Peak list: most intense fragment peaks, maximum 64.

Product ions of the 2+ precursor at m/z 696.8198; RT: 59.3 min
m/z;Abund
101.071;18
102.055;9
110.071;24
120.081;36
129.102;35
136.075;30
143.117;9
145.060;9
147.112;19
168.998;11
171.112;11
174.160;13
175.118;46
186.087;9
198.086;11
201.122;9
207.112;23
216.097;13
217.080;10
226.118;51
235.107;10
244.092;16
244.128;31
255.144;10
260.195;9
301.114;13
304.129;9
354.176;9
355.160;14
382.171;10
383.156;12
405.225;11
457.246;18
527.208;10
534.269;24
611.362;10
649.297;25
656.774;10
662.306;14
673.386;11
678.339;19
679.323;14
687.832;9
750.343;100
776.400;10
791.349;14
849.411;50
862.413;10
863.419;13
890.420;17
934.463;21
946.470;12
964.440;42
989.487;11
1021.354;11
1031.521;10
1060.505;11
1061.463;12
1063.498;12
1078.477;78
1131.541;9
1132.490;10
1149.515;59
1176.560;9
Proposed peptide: GSVANDVTDEMVR, 90%
Calculated monoisotopic mass: 1391.6351 Da; Precursor error: -7.2 ppm; Matched intensity: 51%; Cleavages seen: 10 of 12; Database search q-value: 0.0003; Species: Vibrio cholerae; Neutral mass: 1391.625 Da; Order taken from the database: G1-S2, M11-V12
What each peak is: 102.055 is immonium E; 143.117 is int. VA-CO; 145.060 is b2; 171.112 is int. VA; 175.118 is y1; 186.087 is int. AN; 201.122 is int. VT; 217.080 is int. TD; 226.118 is b3-H2O; 244.128 is b3; 301.114 is int. AND; 405.225 is y3; 527.208 is b6-NH3; 534.269 is y4; 649.297 is y5; 750.343 is y6; 849.411 is y7; 964.440 is y8; 1061.463 is y9-NH3; 1078.477 is y9; 1132.490 is y10-NH3; 1149.515 is y10

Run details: The sample was sourced from Vibrio cholerae O1 biovar El Tor str. N16961. The sample: material: cell lysate immunoprecipitate; genotype: wild type with empty vector control; treatment: anti-FLAG pull-down; medium: LB; time: mid-log phase. Cleavage enzyme: trypsin. The peptide ions were fragmented by HCD; the mass spectrometer was Q Exactive Plus.